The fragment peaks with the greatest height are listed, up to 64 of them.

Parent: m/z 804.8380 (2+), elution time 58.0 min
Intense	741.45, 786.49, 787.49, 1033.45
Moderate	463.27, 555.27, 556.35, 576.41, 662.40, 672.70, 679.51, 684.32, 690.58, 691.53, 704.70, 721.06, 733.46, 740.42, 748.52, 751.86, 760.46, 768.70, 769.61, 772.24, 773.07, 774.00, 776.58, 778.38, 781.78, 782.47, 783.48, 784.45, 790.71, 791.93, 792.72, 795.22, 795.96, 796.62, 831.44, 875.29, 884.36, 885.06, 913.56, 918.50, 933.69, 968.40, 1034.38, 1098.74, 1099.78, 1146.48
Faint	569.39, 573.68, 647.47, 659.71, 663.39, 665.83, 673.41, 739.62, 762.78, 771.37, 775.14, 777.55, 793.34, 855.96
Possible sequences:
* ISDFLN[+0.9840]SFDM[+15.9949]SC[+57.0215]R	99%
PTMs: deamidation on N6, oxidation on M10 and carbamidomethylation on C12 | Calculated mass: 1607.6596 Da | Precursor mass error: +1.2 ppm | Intensity explained: 29% | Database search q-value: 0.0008 | Protein match: Protein BRICK1 (Brk1, Q91VR8) | Residues: 32-44 | Order not shown by the fragments: S2-D3, M10-R13
Peak annotations:
569.39  y4
684.32  y5
831.44  y6
918.50  y7
1033.45  y8
1146.48  y9
647.47  y10^2
748.52  y12^2
463.27  b4
576.41  b5
778.38  b7
673.41  b6-18
760.46  b7-18
795.96  parent-18^2
1034.38  y8 iso1

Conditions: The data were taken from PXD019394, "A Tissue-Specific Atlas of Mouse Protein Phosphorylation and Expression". The sample originates from Mus musculus. The sample: run type: fraction series; material: brain; extract: whole proteome, in-gel tryptic digest; fraction: 12. The proteins had been digested by trypsin. Acquisition: CID on LTQ Orbitrap. Fragment masses are of low resolution, good to about 0.5 m/z.